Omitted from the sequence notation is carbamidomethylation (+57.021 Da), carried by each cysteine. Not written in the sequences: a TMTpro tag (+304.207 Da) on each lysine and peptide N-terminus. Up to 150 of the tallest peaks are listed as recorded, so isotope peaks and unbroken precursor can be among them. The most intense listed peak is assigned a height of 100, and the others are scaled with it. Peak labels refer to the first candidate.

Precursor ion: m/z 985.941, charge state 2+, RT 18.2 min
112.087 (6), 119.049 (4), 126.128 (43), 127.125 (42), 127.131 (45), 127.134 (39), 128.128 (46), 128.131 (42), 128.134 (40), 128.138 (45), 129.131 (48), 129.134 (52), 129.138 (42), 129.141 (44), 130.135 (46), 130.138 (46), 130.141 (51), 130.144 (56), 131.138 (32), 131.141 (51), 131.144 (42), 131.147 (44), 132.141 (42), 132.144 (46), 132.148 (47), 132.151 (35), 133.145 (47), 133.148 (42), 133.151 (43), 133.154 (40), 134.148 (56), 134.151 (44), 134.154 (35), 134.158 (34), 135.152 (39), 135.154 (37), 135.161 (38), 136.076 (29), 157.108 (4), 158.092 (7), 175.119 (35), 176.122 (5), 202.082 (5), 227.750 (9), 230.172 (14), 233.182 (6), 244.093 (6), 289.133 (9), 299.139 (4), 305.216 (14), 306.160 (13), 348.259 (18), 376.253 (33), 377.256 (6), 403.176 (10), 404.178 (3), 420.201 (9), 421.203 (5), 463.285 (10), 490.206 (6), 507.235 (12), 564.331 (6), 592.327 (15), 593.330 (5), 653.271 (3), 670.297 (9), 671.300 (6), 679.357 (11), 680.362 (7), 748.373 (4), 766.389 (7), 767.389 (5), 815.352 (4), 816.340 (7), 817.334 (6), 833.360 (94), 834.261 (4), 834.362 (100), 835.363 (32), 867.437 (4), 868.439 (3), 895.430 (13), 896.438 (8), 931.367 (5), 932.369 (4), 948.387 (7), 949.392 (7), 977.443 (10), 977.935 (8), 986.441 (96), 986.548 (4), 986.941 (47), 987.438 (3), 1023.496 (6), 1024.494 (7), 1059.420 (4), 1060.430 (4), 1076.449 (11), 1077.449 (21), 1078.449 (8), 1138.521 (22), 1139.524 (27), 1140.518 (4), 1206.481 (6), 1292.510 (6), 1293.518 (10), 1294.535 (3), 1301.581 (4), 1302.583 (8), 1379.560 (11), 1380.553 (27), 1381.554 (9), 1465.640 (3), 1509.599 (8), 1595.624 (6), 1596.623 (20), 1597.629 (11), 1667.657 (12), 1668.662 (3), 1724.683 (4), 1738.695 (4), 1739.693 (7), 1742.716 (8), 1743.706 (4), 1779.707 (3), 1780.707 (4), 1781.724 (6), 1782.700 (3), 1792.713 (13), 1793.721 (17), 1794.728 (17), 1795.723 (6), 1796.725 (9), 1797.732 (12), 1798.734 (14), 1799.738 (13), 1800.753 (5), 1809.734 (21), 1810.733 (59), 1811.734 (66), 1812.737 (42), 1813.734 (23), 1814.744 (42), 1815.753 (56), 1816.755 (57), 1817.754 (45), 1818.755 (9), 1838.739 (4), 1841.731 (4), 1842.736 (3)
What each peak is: 175.12 (y1) | 306.16 (y2) | 420.20 (y3) | 507.24 (y4) | 670.30 (y5) | 833.36 (y6) | 948.39 (y7) | 1076.45 (y8) | 1292.51 (y10) | 1379.56 (y11) | 1595.62 (y13) | 376.25 (b1) | 463.29 (b2) | 592.33 (b3) | 679.36 (b4) | 766.39 (b5) | 895.43 (b6) | 1023.50 (b7) | 1138.52 (b8) | 1301.58 (b9) | 157.11 (y1-H2O) | 158.09 (y1-NH3) | 289.13 (y2-NH3) | 403.18 (y3-NH3) | 490.21 (y4-NH3) | 653.27 (y5-NH3) | 815.35 (y6-H2O) | 816.34 (y6-NH3) | 931.37 (y7-NH3) | 1059.42 (y8-NH3) | 748.37 (b5-H2O) | 1779.71 (b13-NH3) | 348.26 (a1) | 564.33 (a3) | 867.44 (a6) | 202.08 (internal-SN) | 244.09 (internal-QD) | 112.09 (imm(R-NH3)) | 136.08 (imm(Y)) | 305.22 (whole tag) | 126.13 (reporter ion) | 127.13 (reporter ion) | 127.13 (reporter ion) | 127.13 (reporter ion) | 128.13 (reporter ion) | 128.13 (reporter ion) | 128.13 (reporter ion) | 128.14 (reporter ion) | 129.13 (reporter ion) | 129.13 (reporter ion) | 129.14 (reporter ion) | 129.14 (reporter ion) | 130.14 (reporter ion) | 130.14 (reporter ion) | 130.14 (reporter ion) | 130.14 (reporter ion) | 131.14 (reporter ion) | 131.14 (reporter ion) | 131.14 (reporter ion) | 131.15 (reporter ion) | 132.14 (reporter ion) | 132.14 (reporter ion) | 132.15 (reporter ion) | 132.15 (reporter ion) | 133.15 (reporter ion) | 133.15 (reporter ion) | 133.15 (reporter ion) | 133.15 (reporter ion) | 134.15 (reporter ion) | 134.15 (reporter ion) | 134.15 (reporter ion) | 134.16 (reporter ion) | 135.15 (reporter ion) | 135.15 (reporter ion) | 135.16 (reporter ion) | 176.12 (y1 13C) | 377.26 (b1 13C) | 404.18 (y3-NH3 13C) | 421.20 (y3 13C) | 593.33 (b3 13C) | 671.30 (y5 13C) | 680.36 (b4 13C) | 767.39 (b5 13C) | 834.36 (y6 13C) | 835.36 (y6 13C2) | 868.44 (a6 13C) | 896.44 (b6 13C) | 932.37 (y7-NH3 13C) | 949.39 (y7 13C) | 1024.49 (b7 13C) | 1060.43 (y8-NH3 13C) | 1139.52 (b8 13C) | 1140.52 (b8 13C2) | 1293.52 (y10 13C) | 1780.71 (b13-NH3 13C) | 1781.72 (b13-NH3 13C2)
ID: ASESSEQDYYSNMR
Certainty: 0.99
Competing matches: nothing close
Mods: only the fixed ones | Formula: C75[13C]7H124N20[15N]2O32S | Calculated mass: 1969.8648 Da | Matched intensity: 71% | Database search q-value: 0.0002 | Source protein: RNA-binding protein 45 (RBM45, Q8IUH3) | Position in protein: 196-209 | Species: Homo sapiens

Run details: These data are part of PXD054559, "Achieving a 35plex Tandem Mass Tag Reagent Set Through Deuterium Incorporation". The sample analysed here came from Homo sapiens. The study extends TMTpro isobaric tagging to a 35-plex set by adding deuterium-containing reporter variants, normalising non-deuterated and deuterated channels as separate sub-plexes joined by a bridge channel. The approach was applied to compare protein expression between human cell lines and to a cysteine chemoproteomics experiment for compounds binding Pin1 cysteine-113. The sample: material: cells. Proteins were proteolysed with trypsin. The fragments were produced by HCD.